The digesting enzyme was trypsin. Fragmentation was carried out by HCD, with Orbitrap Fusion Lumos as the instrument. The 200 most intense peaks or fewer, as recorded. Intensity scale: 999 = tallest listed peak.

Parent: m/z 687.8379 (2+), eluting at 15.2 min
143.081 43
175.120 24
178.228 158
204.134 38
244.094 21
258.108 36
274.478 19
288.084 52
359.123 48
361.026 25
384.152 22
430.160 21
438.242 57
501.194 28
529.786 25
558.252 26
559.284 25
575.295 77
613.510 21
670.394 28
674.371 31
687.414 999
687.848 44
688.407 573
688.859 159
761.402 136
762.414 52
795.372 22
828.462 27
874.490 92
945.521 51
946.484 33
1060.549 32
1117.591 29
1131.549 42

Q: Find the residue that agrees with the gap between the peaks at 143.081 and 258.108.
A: Gap of 115.027 observed, consistent with residue mass 115.027 for aspartate (D).

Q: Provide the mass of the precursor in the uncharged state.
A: Subtract 1.00728 from the m/z and multiply the result by 2: 1373.661 Da.

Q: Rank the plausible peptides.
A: AADGDAISVHYAGK
How sure: secure, 99%

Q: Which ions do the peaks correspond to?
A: 761.402 = y7, 874.490 = y8, 575.295 = y5, 438.242 = y4, 288.084 = internal-DGD, 945.521 = y9, 359.123 = internal-ADGD, 143.081 = b2, 204.134 = y2, 258.108 = b3, 1060.549 = y10, 674.371 = y6, 1117.591 = y11, 501.194 = b6, 559.284 = y11^2, 430.160 = b5, 244.094 = internal-ADG